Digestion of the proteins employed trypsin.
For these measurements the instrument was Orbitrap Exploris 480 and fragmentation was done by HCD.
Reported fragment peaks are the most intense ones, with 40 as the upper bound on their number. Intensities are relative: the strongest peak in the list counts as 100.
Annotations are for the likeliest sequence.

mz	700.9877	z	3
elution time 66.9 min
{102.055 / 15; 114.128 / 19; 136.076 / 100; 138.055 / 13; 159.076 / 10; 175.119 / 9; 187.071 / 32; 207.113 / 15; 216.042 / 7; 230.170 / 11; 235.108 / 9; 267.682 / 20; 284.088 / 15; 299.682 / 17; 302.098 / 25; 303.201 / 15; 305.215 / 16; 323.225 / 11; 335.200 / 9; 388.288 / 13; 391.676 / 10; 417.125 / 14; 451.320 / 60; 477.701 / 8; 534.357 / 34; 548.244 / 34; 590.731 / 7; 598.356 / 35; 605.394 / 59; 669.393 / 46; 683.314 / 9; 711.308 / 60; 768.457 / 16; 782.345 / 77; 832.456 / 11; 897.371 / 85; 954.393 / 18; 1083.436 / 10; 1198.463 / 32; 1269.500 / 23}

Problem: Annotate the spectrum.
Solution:
* 451.320 = y1 +K[TMTpro]
* 598.356 = y2 +M[Oxidation]
* 299.682 = y2++
* 669.393 = y3 +A
* 335.200 = y3++
* 832.456 = y4 +Y
* 548.244 = b1 +[TMTpro]-Y[Phospho]
* 711.308 = b2 +Y
* 782.345 = b3 +A
* 897.371 = b4 +D
* 954.393 = b5 +G
* 1083.436 = b6 +E
* 1198.463 = b7 +D
* 1269.500 = b8 +A
* 534.357 = y2-CH4SO
* 267.682 = y2-CH4SO++
* 605.394 = y3-CH4SO
* 303.201 = y3-CH4SO++
* 768.457 = y4-CH4SO
* 683.314 = a2
* 159.076 = int. AD-CO
* 187.071 = int. AD
* 207.113 = int. YA-CO
* 235.108 = int. YA
* 284.088 = int. DGE-H2O
* 302.098 = int. DGE
* 417.125 = int. DGED
* 102.055 = imm(E)
* 136.076 = imm(Y)
* 216.042 = imm(Y(ph))
* 305.215 = intact tag

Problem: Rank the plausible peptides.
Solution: [TMTpro]-Y[Phospho]YADGEDAYAM[Oxidation]K[TMTpro]
ID confidence: 0.99

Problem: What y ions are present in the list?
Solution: y1, y2, y3 and y4.

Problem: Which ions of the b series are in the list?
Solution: b1, b2, b3, b4, b5, b6, b7 and b8.

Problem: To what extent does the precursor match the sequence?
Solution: Theoretical m/z = 700.9875, thus error = +0.2 ppm.

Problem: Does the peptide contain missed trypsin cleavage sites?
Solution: None were missed.